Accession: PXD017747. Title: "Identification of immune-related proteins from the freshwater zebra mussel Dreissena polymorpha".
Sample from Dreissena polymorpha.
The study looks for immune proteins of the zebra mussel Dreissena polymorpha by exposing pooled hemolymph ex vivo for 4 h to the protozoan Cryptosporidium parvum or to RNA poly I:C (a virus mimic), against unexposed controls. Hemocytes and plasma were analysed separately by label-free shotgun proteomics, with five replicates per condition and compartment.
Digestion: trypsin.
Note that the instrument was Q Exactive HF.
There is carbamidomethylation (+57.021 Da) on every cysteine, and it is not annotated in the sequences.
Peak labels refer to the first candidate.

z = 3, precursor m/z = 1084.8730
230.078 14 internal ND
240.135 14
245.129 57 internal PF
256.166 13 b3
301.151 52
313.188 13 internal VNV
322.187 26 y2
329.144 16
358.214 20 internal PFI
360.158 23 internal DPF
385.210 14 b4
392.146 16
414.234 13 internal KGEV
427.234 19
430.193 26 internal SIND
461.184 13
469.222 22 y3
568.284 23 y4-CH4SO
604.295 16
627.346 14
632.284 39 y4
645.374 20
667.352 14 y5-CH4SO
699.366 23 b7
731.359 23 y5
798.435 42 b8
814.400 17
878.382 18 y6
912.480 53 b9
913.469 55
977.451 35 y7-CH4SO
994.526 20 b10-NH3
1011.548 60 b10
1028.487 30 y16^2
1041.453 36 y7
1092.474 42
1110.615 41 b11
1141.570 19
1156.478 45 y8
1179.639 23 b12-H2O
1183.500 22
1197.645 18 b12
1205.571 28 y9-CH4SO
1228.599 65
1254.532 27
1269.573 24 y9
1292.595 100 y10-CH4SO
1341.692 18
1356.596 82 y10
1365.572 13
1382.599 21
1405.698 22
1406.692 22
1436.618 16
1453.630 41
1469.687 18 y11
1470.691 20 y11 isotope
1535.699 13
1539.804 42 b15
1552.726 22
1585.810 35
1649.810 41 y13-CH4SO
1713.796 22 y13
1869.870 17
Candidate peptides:
1. AALEKGEVNVVSINDPFISLDYM[Oxidation]VYM[Oxidation]FR | 0.99
Modified residues: oxidation on M23 and oxidation on M26; Explained intensity: 63%; Bond coverage: 19 of 27; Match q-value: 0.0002; From protein: Glyceraldehyde-3-phosphate dehydrogenase (DPMN_123012, A0A9D4GTI0); Species: Dreissena polymorpha; Order not fixed by the main ion series: A1-L3, K5-E7, I13-D15, P16-F17, F27-R28